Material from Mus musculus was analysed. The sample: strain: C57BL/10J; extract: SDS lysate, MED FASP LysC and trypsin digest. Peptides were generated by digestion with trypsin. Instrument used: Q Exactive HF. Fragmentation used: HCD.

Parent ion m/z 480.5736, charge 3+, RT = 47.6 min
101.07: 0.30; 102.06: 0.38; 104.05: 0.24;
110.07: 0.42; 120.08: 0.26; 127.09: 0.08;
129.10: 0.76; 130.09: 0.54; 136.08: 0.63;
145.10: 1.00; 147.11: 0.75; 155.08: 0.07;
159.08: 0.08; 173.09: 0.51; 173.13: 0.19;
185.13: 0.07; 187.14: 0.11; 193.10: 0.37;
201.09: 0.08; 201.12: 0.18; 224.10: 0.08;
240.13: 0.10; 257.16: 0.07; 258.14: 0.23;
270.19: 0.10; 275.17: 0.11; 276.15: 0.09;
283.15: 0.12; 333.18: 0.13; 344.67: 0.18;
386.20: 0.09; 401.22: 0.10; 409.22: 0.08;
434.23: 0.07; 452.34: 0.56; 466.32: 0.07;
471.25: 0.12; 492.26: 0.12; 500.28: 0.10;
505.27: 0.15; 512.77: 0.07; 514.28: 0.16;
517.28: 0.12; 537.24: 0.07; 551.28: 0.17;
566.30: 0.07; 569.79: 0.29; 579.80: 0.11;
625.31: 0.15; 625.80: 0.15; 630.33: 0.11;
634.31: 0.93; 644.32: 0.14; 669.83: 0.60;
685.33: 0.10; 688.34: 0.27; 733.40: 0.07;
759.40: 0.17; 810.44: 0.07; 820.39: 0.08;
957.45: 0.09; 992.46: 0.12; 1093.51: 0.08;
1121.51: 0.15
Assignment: TAENFRALCTGEK
Reliability: high
Alternative assignments: -
Formula: C60H98N18O21S; Precursor mass error: +8.0 ppm; Explained intensity: 52%; Cleavages seen: 9 of 12; Measured neutral mass: 1438.699 Da
Assignments:
101.07: 0.30 "none"; 102.06: 0.38 "immonium E"; 104.05: 0.24 "none";
110.07: 0.42 "none"; 120.08: 0.26 "immonium F"; 127.09: 0.08 "none";
129.10: 0.76 "y1-H2O"; 130.09: 0.54 "y1-NH3"; 136.08: 0.63 "none";
145.10: 1.00 "a2"; 147.11: 0.75 "y1"; 155.08: 0.07 "b2-H2O";
159.08: 0.08 "int(TG)"; 173.09: 0.51 "b2"; 173.13: 0.19 "none";
185.13: 0.07 "int(AL)"; 187.14: 0.11 "none"; 193.10: 0.37 "none";
201.09: 0.08 "int(AE)"; 201.12: 0.18 "none"; 224.10: 0.08 "none";
240.13: 0.10 "none"; 257.16: 0.07 "none"; 258.14: 0.23 "y2-H2O";
270.19: 0.10 "none"; 275.17: 0.11 "none"; 276.15: 0.09 "y2";
283.15: 0.12 "none"; 333.18: 0.13 "y3"; 344.67: 0.18 "none";
386.20: 0.09 "none"; 401.22: 0.10 "none"; 409.22: 0.08 "none";
434.23: 0.07 "y4"; 452.34: 0.56 "none"; 466.32: 0.07 "none";
471.25: 0.12 "none"; 492.26: 0.12 "none"; 500.28: 0.10 "none";
505.27: 0.15 "none"; 512.77: 0.07 "y9²⁺"; 514.28: 0.16 "none";
517.28: 0.12 "none"; 537.24: 0.07 "y5"; 551.28: 0.17 "none";
566.30: 0.07 "none"; 569.79: 0.29 "y10²⁺"; 579.80: 0.11 "none";
625.31: 0.15 "y11-H2O²⁺"; 625.80: 0.15 "y11-H2O²⁺ M+1"; 630.33: 0.11 "none";
634.31: 0.93 "y11²⁺"; 644.32: 0.14 "none"; 669.83: 0.60 "y12²⁺";
685.33: 0.10 "none"; 688.34: 0.27 "none"; 733.40: 0.07 "none";
759.40: 0.17 "none"; 810.44: 0.07 "none"; 820.39: 0.08 "none";
957.45: 0.09 "none"; 992.46: 0.12 "none"; 1093.51: 0.08 "none";
1121.51: 0.15 "none"